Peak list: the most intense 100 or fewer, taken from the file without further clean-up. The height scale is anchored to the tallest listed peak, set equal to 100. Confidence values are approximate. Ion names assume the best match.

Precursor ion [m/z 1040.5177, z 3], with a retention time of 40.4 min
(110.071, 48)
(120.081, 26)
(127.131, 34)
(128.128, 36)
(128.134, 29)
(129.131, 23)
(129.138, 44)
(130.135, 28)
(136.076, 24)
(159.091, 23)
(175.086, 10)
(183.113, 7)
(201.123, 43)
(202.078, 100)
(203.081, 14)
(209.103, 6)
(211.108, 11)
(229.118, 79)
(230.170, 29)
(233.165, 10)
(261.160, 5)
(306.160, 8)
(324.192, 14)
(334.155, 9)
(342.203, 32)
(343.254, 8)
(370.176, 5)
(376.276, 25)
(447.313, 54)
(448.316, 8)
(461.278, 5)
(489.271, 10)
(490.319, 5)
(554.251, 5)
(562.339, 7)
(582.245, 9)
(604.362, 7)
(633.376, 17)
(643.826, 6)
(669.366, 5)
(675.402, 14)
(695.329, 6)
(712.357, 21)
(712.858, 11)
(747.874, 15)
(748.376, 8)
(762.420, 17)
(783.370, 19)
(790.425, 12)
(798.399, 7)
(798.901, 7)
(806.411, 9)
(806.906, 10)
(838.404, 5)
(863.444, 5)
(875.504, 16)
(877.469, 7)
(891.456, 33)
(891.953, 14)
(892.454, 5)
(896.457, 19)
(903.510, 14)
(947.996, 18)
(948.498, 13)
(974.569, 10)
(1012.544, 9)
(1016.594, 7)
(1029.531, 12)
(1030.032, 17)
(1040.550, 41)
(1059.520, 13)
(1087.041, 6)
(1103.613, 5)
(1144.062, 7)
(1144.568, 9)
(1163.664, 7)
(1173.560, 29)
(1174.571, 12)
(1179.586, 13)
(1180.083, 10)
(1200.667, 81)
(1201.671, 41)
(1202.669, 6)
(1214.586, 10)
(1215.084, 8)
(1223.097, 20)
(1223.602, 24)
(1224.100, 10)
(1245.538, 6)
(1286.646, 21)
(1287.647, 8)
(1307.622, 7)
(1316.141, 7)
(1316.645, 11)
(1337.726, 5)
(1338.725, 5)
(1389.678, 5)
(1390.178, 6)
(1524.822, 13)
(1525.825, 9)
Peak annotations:
y(1) +K[TMT6plex]	376.276
y(2) +A	447.313
y(3) +D	562.339
y(4) +A	633.376
y(5) +E	762.420
y(6) +I	875.504
y(7) +V	974.569
y(8) +E	1103.613
y(9) +P	1200.667
y(10) +H	1337.726
y(10)^2	669.366
y(12)^2 +C[Carbamidomethyl]N	806.411
y(14)^2 +GL	891.456
y(15)^2 +L	947.996
y(16)^2 +Y	1029.531
y(17)^2 +D	1087.041
y(18)^2 +N	1144.062
y(20)^2 +SA	1223.097
y(21)^2 +W	1316.141
y(22)^2 +F	1389.678
b(2) +EV	229.118
b(3) +I	342.203
b(4) +F	489.271
y(20)-17^2	1214.586
y(21)-17^2	1307.622
b(2)-18	211.108
b(3)-18	324.192
a(2)	201.123
a(4)	461.278
int(IF-28)	233.165
int(IF)	261.160
int(FW-28)	306.160
int(FW)	334.155
imm H	110.071
imm F	120.081
imm Y	136.076
imm W	159.091
whole tag	230.170
tag reporter	127.131
tag reporter	128.128
tag reporter	128.134
tag reporter	129.131
tag reporter	129.138
tag reporter	130.135
y(2)+i	448.316
y(12)^2+i	806.906
y(14)^2+i	891.953
y(14)^2+2i	892.454
y(15)^2+i	948.498
y(16)^2+i	1030.032
y(18)^2+i	1144.568
y(9)+i	1201.671
y(9)+2i	1202.669
y(20)-17^2+i	1215.084
y(20)^2+i	1223.602
y(20)^2+2i	1224.100
y(21)^2+i	1316.645
y(10)+i	1338.725
y(22)^2+i	1390.178
Putative peptide: EVIFWSANDYLGLC[Carbamidomethyl]NHPEVIEADAK[TMT6plex] (confidence 99%)
Calculated monoisotopic mass: 3118.5273 Da | Bonds covered: 20 of 24

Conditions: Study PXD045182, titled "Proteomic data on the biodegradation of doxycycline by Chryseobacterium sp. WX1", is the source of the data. The sample was taken from Chryseobacterium sp. P567. Sample conditions: strain: WX1; material: cells; time: 24 h; medium: doxycycline degradation medium. Protease for the digest: trypsin. Mass spectrometer: Orbitrap Exploris 480. Fragmentation method: HCD.